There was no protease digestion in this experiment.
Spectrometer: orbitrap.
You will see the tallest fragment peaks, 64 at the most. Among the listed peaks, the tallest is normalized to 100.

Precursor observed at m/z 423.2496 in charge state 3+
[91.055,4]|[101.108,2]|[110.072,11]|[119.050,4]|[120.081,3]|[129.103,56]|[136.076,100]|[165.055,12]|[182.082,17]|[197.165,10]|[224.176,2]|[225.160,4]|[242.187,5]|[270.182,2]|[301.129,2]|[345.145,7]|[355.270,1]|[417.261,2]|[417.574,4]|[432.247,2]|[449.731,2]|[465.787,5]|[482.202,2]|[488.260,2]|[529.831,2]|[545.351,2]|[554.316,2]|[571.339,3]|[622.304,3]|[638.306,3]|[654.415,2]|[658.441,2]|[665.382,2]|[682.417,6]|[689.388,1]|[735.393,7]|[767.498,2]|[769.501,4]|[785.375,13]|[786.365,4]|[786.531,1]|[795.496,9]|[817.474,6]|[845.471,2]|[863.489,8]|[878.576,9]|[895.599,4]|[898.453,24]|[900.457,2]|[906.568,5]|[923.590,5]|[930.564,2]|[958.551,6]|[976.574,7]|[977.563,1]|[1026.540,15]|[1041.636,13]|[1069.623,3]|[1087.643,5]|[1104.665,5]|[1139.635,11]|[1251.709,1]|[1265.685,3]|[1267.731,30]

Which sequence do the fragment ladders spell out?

Precursor at m/z 423.2496 and 3+, hence neutral mass 1266.727 Da.

y ladder, starting at 19.018 for water plus a proton, read from the C-terminus:
y1 182.082: +163.064 = Y
y2 345.145: +163.063 = Y
y3 482.202: +137.057 = H
y4 638.306: +156.104 = R
y5 785.375: +147.069 = F
y6 898.453: +113.078 = L/I
y7 1026.540: +128.087 = K
y8 1139.635: +113.095 = L/I
From the end of the y ladder to the whole peptide (MH+): 128.10 = K

b ladder, starting at 1.007 for a proton, read from the N-terminus:
b2 242.187: +241.180 = a gap that fits K + L/I (order open)
b 786.531: +544.344 = an unassigned stretch
b 923.590: +137.059 = H
Difference between MH+ less water and the last b ion: 326.13 = perhaps Y + Y

Matched to KLKLFRHYY, 1266.724 Da calc. The ladders do not distinguish L from I.

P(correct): 99%
Peak labels: a1 (101.11), imm(H) (110.07), imm(F) (120.08), imm(Y) (136.08), y1 (182.08), b2-H2O (224.18), b2-NH3 (225.16), b2 (242.19), internal HY (301.13), y2 (345.15), internal LKL (355.27), internal LFR (417.26), precursor-NH3+++ (417.57), y6++ (449.73), y3 (482.20), internal LFRH (554.32), y4 (638.31), b6-NH3 (769.50), y5 (785.38), b6 (786.53), a7 (895.60), y6 (898.45), b7-NH3 (906.57), b7 (923.59), y7 (1026.54), b8-NH3 (1069.62), y8 (1139.64), precursor (1267.73)